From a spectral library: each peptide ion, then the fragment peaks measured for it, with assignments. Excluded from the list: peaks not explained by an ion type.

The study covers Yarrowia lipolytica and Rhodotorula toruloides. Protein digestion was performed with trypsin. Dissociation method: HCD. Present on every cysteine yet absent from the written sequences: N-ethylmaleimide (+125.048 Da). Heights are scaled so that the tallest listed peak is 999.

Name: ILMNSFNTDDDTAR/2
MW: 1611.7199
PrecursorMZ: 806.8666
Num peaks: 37
120.08 40 immonium F
175.12 166 y1
199.18 813 a2
202.08 70 int. NS
227.17 886 b2
246.09 233 int. MN
246.15 46 y2
315.11 51 int. MNS-H2O
333.12 130 int. MNS
347.20 234 y3
358.22 77 b3
359.17 99 int. LMN
446.20 43 int. LMNS
462.23 184 y4
472.26 55 b4
562.23 66 y10-H2O 2+
571.24 40 y10 2+
577.26 232 y5
684.77 77 y12-H2O 2+
685.27 99 y12-NH3 2+
692.28 219 y6
693.78 118 y12 2+
741.81 46 y13-NH3 2+
750.33 60 y13 2+
793.33 558 y7
798.36 64 precursor-NH3 2+
890.35 111 y8-NH3
907.37 928 y8
1054.44 792 y9
1123.47 71 y10-H2O
1124.44 48 y10-NH3
1141.47 988 y10
1237.51 113 y11-H2O
1238.49 244 y11-NH3
1255.52 999 y11
1369.53 238 y12-NH3
1386.56 931 y12
How sure: confident, 99%

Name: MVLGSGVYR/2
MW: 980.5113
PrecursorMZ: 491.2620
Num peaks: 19
136.08 14 immonium Y
143.12 11 int. LG-CO
171.11 12 int. LG
175.12 56 y1
203.12 736 a2
231.12 269 b2
321.16 20 y2-NH3
338.18 12 y2
344.20 21 b3
367.20 31 y7-H2O 2+
494.27 53 y4
581.31 105 y5
620.32 22 y6-H2O
621.30 13 y6-NH3
638.33 469 y6
733.40 41 y7-H2O
734.38 12 y7-NH3
751.41 999 y7
850.48 129 y8
How sure: confident, 99%

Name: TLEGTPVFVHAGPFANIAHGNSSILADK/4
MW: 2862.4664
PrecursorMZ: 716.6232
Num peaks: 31
110.07 39 immonium H
120.08 38 immonium F
147.11 68 y1
159.08 35 int. GT
187.14 708 a2
201.12 38 int. SI
215.14 239 b2
484.24 32 b5-H2O
521.27 71 y10 2+
556.79 38 y11 2+
640.67 44 y19 3+
698.38 35 b7
712.12 68 precursor-H2O 4+
722.70 66 y21 3+
755.73 38 y22 3+
779.39 32 y15 2+
788.08 617 y23 3+
821.76 78 y24 3+
827.94 34 y16 2+
840.77 364 y25 3+
856.44 100 y17 2+
883.79 999 y26 3+
891.96 130 y18 2+
904.47 61 y9
921.47 39 y27 3+
960.49 277 y19 2+
1010.03 71 y20 2+
1041.53 86 y10
1083.56 102 y21 2+
1112.57 54 y11
1181.62 56 y23 2+
How sure: confident, 99%